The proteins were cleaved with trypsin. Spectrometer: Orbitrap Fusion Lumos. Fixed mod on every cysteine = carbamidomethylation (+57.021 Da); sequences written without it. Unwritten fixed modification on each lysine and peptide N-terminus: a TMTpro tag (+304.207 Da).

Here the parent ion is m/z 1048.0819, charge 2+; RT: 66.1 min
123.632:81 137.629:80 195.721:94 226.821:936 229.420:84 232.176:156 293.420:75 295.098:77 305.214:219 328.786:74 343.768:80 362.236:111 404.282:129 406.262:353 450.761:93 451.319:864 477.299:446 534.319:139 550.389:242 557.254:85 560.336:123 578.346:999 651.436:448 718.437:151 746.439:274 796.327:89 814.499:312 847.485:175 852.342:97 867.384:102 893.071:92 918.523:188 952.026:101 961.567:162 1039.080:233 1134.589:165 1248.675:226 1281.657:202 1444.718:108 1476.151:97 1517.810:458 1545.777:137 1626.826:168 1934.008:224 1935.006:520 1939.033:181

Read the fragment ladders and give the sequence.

The precursor appears at m/z 1048.0819 with charge 2+; its neutral mass is 2094.149 Da.

Series: y; read from: C-terminus; start: water plus a proton (19.018):
y1 451.319: +432.301 = K(+304.21)
y2 550.389: +99.070 = V
y3 651.436: +101.047 = T
y4 814.499: +163.063 = Y
y5 961.567: +147.068 = F
y(n) 1248.675: +287.108 = perhaps T + W (order unknown)
y(n) 1517.810: +269.135 = a stretch that the mass alone does not identify
Subtracting the last y ion from MH+: 577.35 = a stretch that the mass alone does not identify

The b series goes from the N-terminus, and its starting value is a proton (1.007):
b1 406.262: +405.255 = T with the terminal +304.21
b2 477.299: +71.037 = A
b3 578.346: +101.047 = T
b5 746.439: +168.093 = perhaps A + P (order unknown)
b6 847.485: +101.046 = T
b7 918.523: +71.038 = A
b9 1134.589: +216.066 = perhaps D + T, or E + S (order unknown)
b10 1281.657: +147.068 = F
b11 1444.718: +163.061 = Y
b12 1545.777: +101.059 = T
Last b ion to MH+ minus water: 531.37 = perhaps K(+304.21) + V (order unknown)

So far the sequence reads TAT<168.093>TA<216.066>FYTVK, with masses in place of the unread parts.

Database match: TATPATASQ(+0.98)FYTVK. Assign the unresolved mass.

168.093: PA, 168.090 by calculation
216.066: SQ(+0.98), 216.075 by calculation
Total: 2094.149 Da calculated, 2094.149 Da from the precursor.

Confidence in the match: high, 98%
Peaks accounted for: 451.319 -> y1, 550.389 -> y2, 651.436 -> y3, 814.499 -> y4, 961.567 -> y5, 1248.675 -> y8, 1517.810 -> y11, 406.262 -> b1, 477.299 -> b2, 578.346 -> b3, 746.439 -> b5, 847.485 -> b6, 918.523 -> b7, 1134.589 -> b9, 1281.657 -> b10, 1444.718 -> b11, 1545.777 -> b12, 560.336 -> b3-H2O, 1626.826 -> b13-H2O, 718.437 -> a5, 1039.080 -> p-H2O^2+, 557.254 -> internal PATASQ(+0.98), 305.214 -> intact tag